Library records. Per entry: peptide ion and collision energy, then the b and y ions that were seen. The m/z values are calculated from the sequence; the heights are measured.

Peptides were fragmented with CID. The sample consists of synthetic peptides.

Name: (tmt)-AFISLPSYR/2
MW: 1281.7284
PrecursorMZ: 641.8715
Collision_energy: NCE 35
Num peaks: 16
301.21 41 b1
338.18 6 y2
418.24 3 y7(2+)
425.21 3 y3
448.28 60 b2
522.27 42 y4
561.36 54 b3
635.35 11 y5
648.39 58 b4
722.38 74 y6
761.48 100 b5
835.47 57 y7
858.53 2 b6
945.56 23 b7
982.54 84 y8
1108.62 13 b8

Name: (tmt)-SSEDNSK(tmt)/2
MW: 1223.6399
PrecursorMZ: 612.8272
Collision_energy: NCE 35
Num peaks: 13
317.20 6 b1
346.69 1 y4(2+)
376.28 12 y1
404.23 5 b2
463.31 14 y2
533.28 18 b3
577.35 100 y3
648.30 96 b4
692.38 22 y4
762.35 8 b5
821.42 10 y5
849.38 5 b6
908.45 16 y6

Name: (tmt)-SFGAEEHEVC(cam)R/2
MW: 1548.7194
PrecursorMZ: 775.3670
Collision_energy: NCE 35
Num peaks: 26
317.20 17 b1
335.15 5 y2
434.22 26 y3
464.27 11 b2
494.24 21 b7(2+)
515.22 2 y8(2+)
521.29 11 b3
543.74 3 y9(2+)
558.76 47 b8(2+)
563.26 8 y4
592.33 16 b4
608.30 26 b9(2+)
617.27 6 y10(2+)
688.31 15 b10(2+)
700.32 69 y5
721.37 100 b5
829.36 32 y6
850.41 64 b6
958.40 13 y7
987.47 12 b7
1029.44 8 y8
1086.46 20 y9
1116.52 29 b8
1215.58 13 b9
1233.53 22 y10
1375.61 10 b10

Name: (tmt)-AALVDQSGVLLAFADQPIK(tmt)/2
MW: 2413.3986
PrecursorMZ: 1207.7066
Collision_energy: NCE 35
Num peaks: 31
376.28 5 y1
485.33 5 b3
584.40 4 b4
586.41 4 y3
616.37 9 y9(2+)
672.91 3 y10(2+)
699.42 12 b5
714.47 20 y4
827.48 1 b6
900.54 4 y6
914.51 10 b7
916.01 2 y15(2+)
965.55 1 y16(2+)
971.54 100 b8
1022.09 1 y17(2+)
1047.60 12 y7
1070.60 13 b9
1118.64 8 y8
1183.69 20 b10
1231.72 10 y9
1296.77 8 b11
1344.81 4 y10
1367.81 3 b12
1443.88 7 y11
1500.90 2 y12
1514.88 4 b13
1587.93 3 y13
1700.94 11 b15
1715.99 2 y14
1829.00 3 b16
1831.02 2 y15

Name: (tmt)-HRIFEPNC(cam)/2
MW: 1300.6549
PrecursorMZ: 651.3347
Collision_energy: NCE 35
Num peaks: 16
293.09 11 y2
367.23 4 b1
390.14 50 y3
392.24 6 b4(2+)
456.77 67 b5(2+)
505.29 14 b6(2+)
519.19 3 y4
523.33 11 b2
562.31 100 b7(2+)
636.41 10 b3
779.34 2 y6
783.48 16 b4
912.53 77 b5
935.44 11 y7
1009.58 1 b6
1123.62 11 b7

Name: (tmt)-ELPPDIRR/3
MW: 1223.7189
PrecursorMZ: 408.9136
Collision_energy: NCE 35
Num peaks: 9
175.12 10 y1
222.66 100 y3(2+)
331.22 1 y2
359.21 2 b1
377.22 1 y6(2+)
433.76 2 y7(2+)
472.30 8 b2
525.81 4 b7(2+)
781.43 28 b5

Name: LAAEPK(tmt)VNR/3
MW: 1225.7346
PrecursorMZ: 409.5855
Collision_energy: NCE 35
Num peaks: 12
175.12 1 y1
185.13 16 b2
256.17 3 b3
373.25 1 y4(2+)
385.21 11 b4
388.23 4 y3
421.77 77 y5(2+)
469.80 1 b7(2+)
486.30 18 y6(2+)
521.81 100 y7(2+)
526.82 2 b8(2+)
557.33 18 y8(2+)

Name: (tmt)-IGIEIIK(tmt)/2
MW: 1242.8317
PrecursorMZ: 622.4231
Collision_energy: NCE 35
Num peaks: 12
343.25 29 b1
376.28 50 y1
400.28 31 b2
489.36 41 y2
513.36 36 b3
602.44 52 y3
642.40 56 b4
731.49 61 y4
755.49 44 b5
844.57 15 y5
868.57 36 b6
901.59 100 y6